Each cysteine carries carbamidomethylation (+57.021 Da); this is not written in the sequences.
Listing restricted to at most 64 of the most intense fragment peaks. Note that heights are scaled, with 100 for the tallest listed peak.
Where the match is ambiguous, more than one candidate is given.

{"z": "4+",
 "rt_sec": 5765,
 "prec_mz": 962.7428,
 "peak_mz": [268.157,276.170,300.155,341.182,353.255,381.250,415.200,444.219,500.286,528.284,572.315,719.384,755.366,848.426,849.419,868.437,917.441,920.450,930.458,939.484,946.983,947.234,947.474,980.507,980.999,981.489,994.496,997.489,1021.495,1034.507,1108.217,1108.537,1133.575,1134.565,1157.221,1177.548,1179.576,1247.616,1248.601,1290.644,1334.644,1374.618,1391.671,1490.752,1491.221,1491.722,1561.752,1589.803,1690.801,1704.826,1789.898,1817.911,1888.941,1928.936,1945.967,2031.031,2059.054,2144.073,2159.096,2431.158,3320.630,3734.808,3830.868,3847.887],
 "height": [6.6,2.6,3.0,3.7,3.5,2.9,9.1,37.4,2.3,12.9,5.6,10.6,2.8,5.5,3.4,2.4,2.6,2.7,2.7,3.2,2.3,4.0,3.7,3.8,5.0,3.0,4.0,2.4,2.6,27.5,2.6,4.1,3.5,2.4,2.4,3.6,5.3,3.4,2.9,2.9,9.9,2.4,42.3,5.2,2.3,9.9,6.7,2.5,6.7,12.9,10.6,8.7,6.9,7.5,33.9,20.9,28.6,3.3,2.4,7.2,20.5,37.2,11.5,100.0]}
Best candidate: LPGLM[Oxidation]PDKPPLNQGDDIAGIVEAVGSNVWEFKPGDR
ID confidence: near certain
Next best: -
Molecular formula: C171H267N45O54S
Calculated monoisotopic mass: 3846.9251 Da
Explained intensity: 56%
Cleavages seen: 18 of 35
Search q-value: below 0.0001
Protein: Enoyl reductase (ER) domain-containing protein (SMACR_06438, A0A8S8ZKD0)
Species: Sordaria macrospora
Residues whose order the peaks leave open: L1-L4, P6-D15, V21-A23, P33-R36
Matched peaks:
276.170	int(FK)
300.155	int(DIA)
341.182	int(PDK)
353.255	a4+
381.250	b4+
415.200	int(VWE)
444.219	y4+
528.284	b5+
572.315	y5+
719.384	y6+
848.426	y7+
980.507	y18++
1034.507	y8+
1133.575	y9+
1247.616	y10+
1334.644	y11+
1391.671	y12+
1490.752	y13+
1589.803	b15+
1704.826	b16+
1789.898	y16+
1817.911	b17+
1888.941	b18+
1928.936	b19-NH3+
1945.967	b19+
2031.031	y19+
2059.054	b20+
3320.630	y31+

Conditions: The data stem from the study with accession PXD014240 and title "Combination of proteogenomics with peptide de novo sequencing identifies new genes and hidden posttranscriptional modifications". Origin (species): Sordaria macrospora. Conditions of this sample: strain: R19027 (wild type); genotype: wild type; genome: PRJNA391581; material: mycelium; time: 7 days; medium: BMM liquid medium; method: trypsin digestion, pH 8. Digestion was done with trypsin.